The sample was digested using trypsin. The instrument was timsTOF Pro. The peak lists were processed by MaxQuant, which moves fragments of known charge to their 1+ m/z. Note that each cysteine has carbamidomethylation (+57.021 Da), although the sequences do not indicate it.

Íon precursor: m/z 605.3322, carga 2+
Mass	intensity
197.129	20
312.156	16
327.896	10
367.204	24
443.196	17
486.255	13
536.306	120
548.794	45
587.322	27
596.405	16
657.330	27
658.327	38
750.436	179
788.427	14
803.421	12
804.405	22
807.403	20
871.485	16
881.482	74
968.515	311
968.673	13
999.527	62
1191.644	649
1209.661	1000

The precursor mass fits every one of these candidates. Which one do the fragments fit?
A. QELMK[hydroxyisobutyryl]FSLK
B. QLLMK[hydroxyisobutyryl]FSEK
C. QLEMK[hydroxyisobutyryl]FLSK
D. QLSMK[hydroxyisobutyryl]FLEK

D (QLSMK[hydroxyisobutyryl]FLEK). Count of matched b and y ions: 0 for A, 1 for B, 1 for C and 4 for D.

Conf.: 0.90
Peak annotations: b3-NH3 = 312.16, y5-NH3^2 = 367.20, b4-NH3 = 443.20, y4 = 536.31, b5-NH3 = 657.33, y5 = 750.44, b6-H2O = 803.42, b6-NH3 = 804.41, y6 = 881.48, y7 = 968.52, prec = 1209.66